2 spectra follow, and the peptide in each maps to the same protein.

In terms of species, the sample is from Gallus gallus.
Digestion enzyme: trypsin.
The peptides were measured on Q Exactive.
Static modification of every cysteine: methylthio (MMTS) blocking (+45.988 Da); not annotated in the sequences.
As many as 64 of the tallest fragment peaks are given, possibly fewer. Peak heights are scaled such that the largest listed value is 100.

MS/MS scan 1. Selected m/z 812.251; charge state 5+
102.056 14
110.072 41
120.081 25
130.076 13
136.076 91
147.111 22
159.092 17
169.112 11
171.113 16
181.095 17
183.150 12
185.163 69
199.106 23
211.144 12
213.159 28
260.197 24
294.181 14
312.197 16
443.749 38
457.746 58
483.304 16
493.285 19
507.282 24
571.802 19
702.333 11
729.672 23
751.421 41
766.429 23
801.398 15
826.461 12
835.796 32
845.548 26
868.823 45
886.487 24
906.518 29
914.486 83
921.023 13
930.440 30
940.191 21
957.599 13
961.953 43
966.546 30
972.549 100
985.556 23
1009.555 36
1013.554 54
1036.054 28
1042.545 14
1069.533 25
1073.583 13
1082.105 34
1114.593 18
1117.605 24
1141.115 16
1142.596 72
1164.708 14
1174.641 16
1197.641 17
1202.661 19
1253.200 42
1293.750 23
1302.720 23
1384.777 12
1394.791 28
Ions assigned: {"y1": 147.111, "y2": 260.197, "y7": 845.548, "y10": 1164.708, "y11": 1293.750, "y12": 1394.791, "y13^2+": 766.429, "y16^2+": 921.023, "y19^2+": 1082.105, "y22^2+": 1202.661, "y23^2+": 1253.200, "y23^3+": 835.796, "y24^2+": 1302.720, "y24^3+": 868.823, "y25^3+": 906.518, "y26^3+": 940.191, "y27^3+": 972.549, "b2": 213.159, "b4": 483.304, "b7": 751.421, "b8": 914.486, "b8^2+": 457.746, "b9": 1013.554, "b9^2+": 507.282, "b10": 1142.596, "b10^2+": 571.802, "b20^2+": 1073.583, "a2": 185.163, "a8": 886.487, "a9": 985.556, "a10": 1114.593, "internal GL": 171.113, "internal PI-CO": 183.150, "internal PT": 199.106, "internal PI": 211.144, "E immonium": 102.056, "H immonium": 110.072, "F immonium": 120.081, "Y immonium": 136.076}
Top candidate: VINRPGNYVEPTIVTGLAHNAPIVHTETFAPILYVLK
Reliability: 99%

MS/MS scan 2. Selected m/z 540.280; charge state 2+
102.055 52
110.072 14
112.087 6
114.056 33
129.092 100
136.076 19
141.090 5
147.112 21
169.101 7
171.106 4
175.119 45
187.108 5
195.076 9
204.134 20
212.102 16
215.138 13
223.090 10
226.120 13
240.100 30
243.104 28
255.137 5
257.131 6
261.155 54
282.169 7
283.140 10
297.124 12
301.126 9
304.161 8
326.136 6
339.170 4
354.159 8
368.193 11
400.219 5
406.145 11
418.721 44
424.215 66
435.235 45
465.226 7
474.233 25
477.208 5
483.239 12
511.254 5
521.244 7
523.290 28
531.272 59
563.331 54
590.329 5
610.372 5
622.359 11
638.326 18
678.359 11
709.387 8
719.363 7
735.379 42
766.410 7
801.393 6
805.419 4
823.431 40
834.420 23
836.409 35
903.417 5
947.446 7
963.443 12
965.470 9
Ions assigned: {"y1": 147.112, "y2": 204.134, "y3": 261.155, "y4": 424.215, "y5": 523.290, "y6": 622.359, "y7": 709.387, "y8": 766.410, "y9": 823.431, "y2-NH3": 187.108, "y9-H2O": 805.419, "b2-NH3": 240.100, "b3-NH3": 297.124, "b7-H2O": 638.326, "b8-H2O": 801.393, "p-H2O^2+": 531.272, "Y immonium": 136.076}
Top candidate: QQGGSVVYGGK
Reliability: 99%

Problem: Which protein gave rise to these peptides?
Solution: Alpha-aminoadipic semialdehyde dehydrogenase (ALDH7A1, A0A8V0X4A6).

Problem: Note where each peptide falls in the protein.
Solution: QQGGSVVYGGK (387-397), VINRPGNYVEPTIVTGLAHNAPIVHTETFAPILYVLK (398-434).

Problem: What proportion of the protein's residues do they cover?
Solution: Coverage = 48/536 residues = 9%.